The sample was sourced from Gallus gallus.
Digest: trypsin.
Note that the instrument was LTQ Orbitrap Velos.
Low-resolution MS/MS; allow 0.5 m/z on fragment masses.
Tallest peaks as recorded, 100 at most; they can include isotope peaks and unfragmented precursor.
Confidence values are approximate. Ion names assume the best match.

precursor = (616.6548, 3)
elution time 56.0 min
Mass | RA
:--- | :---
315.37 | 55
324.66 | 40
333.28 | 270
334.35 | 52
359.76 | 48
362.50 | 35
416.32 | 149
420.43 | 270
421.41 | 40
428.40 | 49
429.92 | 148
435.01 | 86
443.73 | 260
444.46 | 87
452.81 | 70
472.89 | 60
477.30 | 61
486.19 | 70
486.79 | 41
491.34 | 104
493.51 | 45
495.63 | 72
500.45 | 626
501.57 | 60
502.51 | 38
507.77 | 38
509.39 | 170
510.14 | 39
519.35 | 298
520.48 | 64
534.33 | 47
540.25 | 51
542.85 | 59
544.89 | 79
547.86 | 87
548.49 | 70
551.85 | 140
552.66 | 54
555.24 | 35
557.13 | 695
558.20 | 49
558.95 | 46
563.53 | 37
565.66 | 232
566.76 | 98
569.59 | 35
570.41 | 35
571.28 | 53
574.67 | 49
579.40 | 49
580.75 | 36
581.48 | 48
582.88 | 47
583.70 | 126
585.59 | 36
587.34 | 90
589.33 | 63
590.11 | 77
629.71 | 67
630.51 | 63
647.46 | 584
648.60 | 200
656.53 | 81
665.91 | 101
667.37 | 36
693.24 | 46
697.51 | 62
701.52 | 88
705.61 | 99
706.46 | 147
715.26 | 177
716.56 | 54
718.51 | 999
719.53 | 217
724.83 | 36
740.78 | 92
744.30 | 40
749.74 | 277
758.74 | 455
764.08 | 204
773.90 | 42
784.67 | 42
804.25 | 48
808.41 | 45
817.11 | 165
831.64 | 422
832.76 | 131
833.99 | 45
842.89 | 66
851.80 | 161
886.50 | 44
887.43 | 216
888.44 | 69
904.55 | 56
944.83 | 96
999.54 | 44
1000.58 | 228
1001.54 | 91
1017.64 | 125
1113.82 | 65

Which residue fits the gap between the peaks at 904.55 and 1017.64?
The match is leucine or isoleucine (L/I): gap 113.09, residue mass 113.08.

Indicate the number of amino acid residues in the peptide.
17 residues.

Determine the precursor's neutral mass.
Taking the proton mass 1.00728 off the m/z and then multiplying by 3 gives 1846.943 Da.

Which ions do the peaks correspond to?
333.28 y3, 416.32 y8++, 420.43 y4, 421.41 y4 isotope, 443.73 b8-H2O++, 452.81 b8++, 472.89 y9++, 500.45 b9-H2O++, 509.39 b9++, 519.35 y5, 520.48 y5 isotope, 557.13 b10-H2O++, 582.88 y11++, 647.46 y6, 648.60 y6 isotope, 667.37 b6-NH3, 715.26 b13++, 718.51 y7, 719.53 y7 isotope, 758.74 b14++, 817.11 y15++, 831.64 y8, 832.76 y8 isotope, 851.80 b16++ or y16-H2O++, 886.50 b8-H2O, 904.55 b8, 999.54 b9-H2O, 1017.64 b9

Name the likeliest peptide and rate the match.
QSTEHTGYLLAQVSSVK
P(correct): 0.99

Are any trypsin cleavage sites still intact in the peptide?
No missed cleavages.

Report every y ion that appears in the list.
y3, y4, y5, y6, y7, y8, y9, y11 and y15.

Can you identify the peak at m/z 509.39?
That's b9++ at m/z 509.39, in other words the first 9 residues (QSTEHTGYL), charge 2+.